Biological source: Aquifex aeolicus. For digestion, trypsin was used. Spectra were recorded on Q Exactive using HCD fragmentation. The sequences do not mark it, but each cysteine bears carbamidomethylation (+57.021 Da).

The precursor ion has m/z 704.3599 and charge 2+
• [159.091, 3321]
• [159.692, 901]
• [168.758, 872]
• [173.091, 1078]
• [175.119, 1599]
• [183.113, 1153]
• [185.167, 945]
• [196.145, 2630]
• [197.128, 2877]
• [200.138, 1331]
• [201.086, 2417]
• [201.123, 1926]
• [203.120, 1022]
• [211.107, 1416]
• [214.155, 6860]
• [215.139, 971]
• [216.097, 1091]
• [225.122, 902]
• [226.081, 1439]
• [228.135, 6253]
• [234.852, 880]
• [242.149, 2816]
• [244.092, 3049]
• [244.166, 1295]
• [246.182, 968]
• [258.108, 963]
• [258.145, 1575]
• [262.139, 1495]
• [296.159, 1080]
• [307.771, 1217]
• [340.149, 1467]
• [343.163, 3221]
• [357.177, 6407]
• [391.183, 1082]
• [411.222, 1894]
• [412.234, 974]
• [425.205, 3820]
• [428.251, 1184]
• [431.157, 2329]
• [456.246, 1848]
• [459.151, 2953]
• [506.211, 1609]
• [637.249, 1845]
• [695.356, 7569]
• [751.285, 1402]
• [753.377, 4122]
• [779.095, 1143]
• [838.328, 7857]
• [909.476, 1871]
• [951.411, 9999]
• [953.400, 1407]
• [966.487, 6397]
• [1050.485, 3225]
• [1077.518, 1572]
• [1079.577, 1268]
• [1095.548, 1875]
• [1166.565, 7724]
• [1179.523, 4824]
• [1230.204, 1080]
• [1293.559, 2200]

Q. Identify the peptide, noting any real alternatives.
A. QIAEGGVSQIYDK
Reliability: confident

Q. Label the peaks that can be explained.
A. 1166.565 y(11), 695.356 parent-H2O^2, 214.155 a(2), 966.487 y(9), 753.377 y(6), 425.205 y(3), 343.163 internal EGGV, 244.092 internal EGG, 242.149 b(2), 909.476 y(8), 1077.518 y(10)-H2O, 262.139 y(2), 226.081 internal EGG-H2O, 428.251 internal VSQI, 296.159 b(3)-NH3, 258.108 internal AEG, 225.122 b(2)-NH3

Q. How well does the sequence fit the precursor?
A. The error is +0.8 ppm relative to the theoretical m/z of 704.3594.

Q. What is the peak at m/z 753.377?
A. The ion at m/z 753.377 is y(6), corresponding to the last 6 residues (SQIYDK), charge 1+.